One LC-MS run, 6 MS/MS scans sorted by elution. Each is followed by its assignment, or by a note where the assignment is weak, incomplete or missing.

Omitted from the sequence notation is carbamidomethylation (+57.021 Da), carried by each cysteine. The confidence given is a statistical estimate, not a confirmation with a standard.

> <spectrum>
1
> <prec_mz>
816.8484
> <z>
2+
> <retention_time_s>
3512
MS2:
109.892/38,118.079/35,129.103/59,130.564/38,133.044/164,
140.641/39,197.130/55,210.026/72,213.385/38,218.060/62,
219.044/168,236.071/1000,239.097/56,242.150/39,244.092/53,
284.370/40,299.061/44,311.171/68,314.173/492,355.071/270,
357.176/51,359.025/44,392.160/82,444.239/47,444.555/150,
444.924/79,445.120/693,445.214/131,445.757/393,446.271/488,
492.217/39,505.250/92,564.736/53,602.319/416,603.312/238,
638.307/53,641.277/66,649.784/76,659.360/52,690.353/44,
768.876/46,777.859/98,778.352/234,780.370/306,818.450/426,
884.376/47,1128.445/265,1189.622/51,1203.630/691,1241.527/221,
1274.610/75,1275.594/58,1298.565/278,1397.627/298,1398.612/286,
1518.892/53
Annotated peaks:
y2 +CG 236.071
y4 +GV 392.160
y5 +L 505.250
b10 1128.445
b10²⁺ 564.736
b11 +L 1241.527
b12 +G 1298.565
b12²⁺ 649.784
b13 +V 1397.627
y2-H2O 218.060
b12-NH3²⁺ 641.277
internal-ALG 242.150
immonium C(cam) 133.044
Interpretation: GWDAHTTCQALGVCG
Confidence in the match: 70%
Other contenders: none in contention

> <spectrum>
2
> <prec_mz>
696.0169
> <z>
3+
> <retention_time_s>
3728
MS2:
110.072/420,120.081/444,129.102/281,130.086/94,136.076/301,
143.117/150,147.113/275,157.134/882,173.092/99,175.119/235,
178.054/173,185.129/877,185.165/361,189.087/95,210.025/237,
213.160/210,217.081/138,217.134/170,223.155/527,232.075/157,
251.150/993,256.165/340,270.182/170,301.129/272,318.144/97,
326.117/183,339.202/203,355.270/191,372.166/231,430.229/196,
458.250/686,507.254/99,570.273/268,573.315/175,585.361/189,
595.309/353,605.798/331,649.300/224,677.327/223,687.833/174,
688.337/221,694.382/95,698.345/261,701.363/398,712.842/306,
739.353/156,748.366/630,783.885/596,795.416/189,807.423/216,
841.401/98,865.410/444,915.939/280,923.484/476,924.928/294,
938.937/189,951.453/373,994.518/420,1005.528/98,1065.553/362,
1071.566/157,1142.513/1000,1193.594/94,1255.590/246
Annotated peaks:
y1 +R 175.119
y3 +PW 458.250
y4 +H 595.309
y5 +V 694.382
y6 +T 795.416
y8 +GA 923.484
y9 +A 994.518
y10 +A 1065.553
y11 +Q 1193.594
y12²⁺ +C 677.327
y13²⁺ +A 712.842
y14²⁺ +A 748.366
y15²⁺ +A 783.885
y16²⁺ +Y 865.410
y17²⁺ +T 915.939
y18²⁺ +A 951.453
b2 +AL 185.129
b3 +A 256.165
y14-H2O²⁺ 739.353
b4-H2O 339.202
a2 157.134
internal-AT 173.092
internal-AC 232.075
immonium H 110.072
immonium Y 136.076
Interpretation: ALATYAAACQAAGATVHPWR
Confidence in the match: 99%
Other contenders: none in contention

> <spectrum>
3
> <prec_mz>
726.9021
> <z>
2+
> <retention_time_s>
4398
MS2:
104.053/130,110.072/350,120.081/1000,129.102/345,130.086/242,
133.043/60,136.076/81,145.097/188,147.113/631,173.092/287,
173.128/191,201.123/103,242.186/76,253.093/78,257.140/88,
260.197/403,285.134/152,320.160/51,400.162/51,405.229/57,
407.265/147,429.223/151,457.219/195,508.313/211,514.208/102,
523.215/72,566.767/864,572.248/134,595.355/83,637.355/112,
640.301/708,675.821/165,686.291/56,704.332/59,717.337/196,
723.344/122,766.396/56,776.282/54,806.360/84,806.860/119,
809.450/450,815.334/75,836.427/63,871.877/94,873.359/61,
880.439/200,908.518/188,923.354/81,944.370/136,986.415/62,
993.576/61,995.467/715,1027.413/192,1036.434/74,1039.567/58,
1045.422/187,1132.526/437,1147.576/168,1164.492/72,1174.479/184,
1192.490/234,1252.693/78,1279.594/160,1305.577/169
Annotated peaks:
y1 +K 147.113
y2 +L 260.197
b2 +SI 201.123
y1-H2O 129.102
y1-NH3 130.086
y2-H2O 242.186
a2 173.128
immonium Y 136.076
Interpretation: SISATYDLGATLLK
Confidence in the match: 60%
Other contenders: none in contention

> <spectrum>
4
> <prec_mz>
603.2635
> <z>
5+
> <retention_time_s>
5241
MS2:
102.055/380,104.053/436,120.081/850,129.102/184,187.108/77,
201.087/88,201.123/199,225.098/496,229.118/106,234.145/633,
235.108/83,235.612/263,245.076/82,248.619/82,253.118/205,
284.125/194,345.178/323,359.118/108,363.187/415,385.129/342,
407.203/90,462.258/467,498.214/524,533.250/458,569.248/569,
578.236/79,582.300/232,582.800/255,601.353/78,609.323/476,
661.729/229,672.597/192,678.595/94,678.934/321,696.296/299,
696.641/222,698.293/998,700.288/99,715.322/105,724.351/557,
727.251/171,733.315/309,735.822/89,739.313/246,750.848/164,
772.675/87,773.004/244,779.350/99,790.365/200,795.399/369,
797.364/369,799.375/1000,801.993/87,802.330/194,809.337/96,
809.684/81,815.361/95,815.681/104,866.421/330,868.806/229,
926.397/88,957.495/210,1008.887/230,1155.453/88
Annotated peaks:
y2 +SK 234.145
y3 +E 363.187
y4 +V 462.258
y5 +F 609.323
y6 +D 724.351
y8 +AA 866.421
y11²⁺ +PSL 582.300
y13²⁺ +D(ca)L 715.322
y14²⁺ +A 750.848
y15²⁺ +P 799.375
b2 +SH 225.098
b3 +C 385.129
b4 +I 498.214
b5 +A 569.248
b6 +E 698.293
b7 +V 797.364
b8 +E 926.397
b10²⁺ +ND 578.236
b15²⁺ 868.806
y1-H2O 129.102
y3-H2O 345.178
y15-H2O²⁺ 790.365
b7-H2O 779.350
b18-NH3²⁺ 1008.887
internal-AE 201.087
internal-SL 201.123
internal-EV 229.118
internal-DE 245.076
internal-END 359.118
immonium E 102.055
immonium M 104.053
immonium F 120.081
y11²⁺ 13C 582.800
Interpretation: SHCIAEVENDEMPADLPSLAADFVESK and a calcium ion in place of two protons (+37.947 Da), position not fixed by the fragments
Confidence in the match: 90%
Other contenders: none in contention

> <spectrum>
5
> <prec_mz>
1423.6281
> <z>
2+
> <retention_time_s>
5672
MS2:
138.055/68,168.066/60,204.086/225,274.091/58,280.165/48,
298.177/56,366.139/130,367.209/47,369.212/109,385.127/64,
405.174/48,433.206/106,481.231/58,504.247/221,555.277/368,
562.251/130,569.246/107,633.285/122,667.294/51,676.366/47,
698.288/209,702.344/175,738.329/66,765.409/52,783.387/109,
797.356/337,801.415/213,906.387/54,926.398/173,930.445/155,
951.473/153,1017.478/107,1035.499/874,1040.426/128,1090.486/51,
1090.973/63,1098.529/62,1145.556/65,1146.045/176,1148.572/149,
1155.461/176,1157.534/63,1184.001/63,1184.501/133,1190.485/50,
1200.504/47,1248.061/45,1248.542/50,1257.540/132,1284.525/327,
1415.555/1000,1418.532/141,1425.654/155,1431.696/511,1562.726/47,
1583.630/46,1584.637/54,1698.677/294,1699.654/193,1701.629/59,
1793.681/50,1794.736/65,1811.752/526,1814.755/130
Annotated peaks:
y4 481.231
y6 +AD 667.294
y7 +A 738.329
y10 +PSL 1035.499
y11 +L 1148.572
y14 +PAD 1431.696
y15 +M 1562.726
b3 +SHC 385.127
b5 +IA 569.246
b6 +E 698.288
b7 +V 797.356
b8 +E 926.398
b9 +N 1040.426
b10 +D 1155.461
b11 +E 1284.525
b12 +M 1415.555
b14 +PA 1583.630
b15 +D 1698.677
b16 +L 1811.752
b16²⁺ 906.387
b20²⁺ 1090.486
y10-H2O 1017.478
b16-NH3 1794.736
b23-H2O²⁺ 1248.061
b23-NH3²⁺ 1248.542
internal-LPS-H2O 280.165
internal-LPS 298.177
internal-PSLA 369.212
internal-AADF 405.174
internal-ADFV 433.206
internal-PSLAAD 555.277
b14 13C 1584.637
Interpretation: SHCIAEVENDEMPADLPSLAADFVES
Confidence in the match: 99%
Other contenders: none in contention

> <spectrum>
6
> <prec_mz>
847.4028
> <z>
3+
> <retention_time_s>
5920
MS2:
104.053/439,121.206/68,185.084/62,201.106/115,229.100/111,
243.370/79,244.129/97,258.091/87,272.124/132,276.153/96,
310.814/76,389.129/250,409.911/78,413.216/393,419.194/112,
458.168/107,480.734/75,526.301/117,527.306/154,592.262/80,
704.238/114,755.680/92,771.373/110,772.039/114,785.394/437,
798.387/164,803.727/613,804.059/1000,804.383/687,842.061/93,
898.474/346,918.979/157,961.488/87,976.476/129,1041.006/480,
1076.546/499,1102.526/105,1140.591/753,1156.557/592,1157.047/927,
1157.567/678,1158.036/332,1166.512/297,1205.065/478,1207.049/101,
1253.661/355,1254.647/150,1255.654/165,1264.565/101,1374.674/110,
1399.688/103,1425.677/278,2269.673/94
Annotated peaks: no assignments
Interpretation: no reliable match

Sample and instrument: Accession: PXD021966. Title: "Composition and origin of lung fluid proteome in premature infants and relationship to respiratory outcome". Origin (species): Homo sapiens. Global proteomics of tracheal aspirate and plasma from intubated extremely premature infants with lung injury, to find the composition and origin of lung fluid proteins and candidate biomarkers of later respiratory outcome. This deposit contains tracheal aspirate and plasma runs from different infants. Conditions of this sample: material: tracheal aspirate; clinical group: intubated premature infant with lung injury. The protein sample was treated with trypsin for digestion. Run on Q Exactive, fragmented with HCD.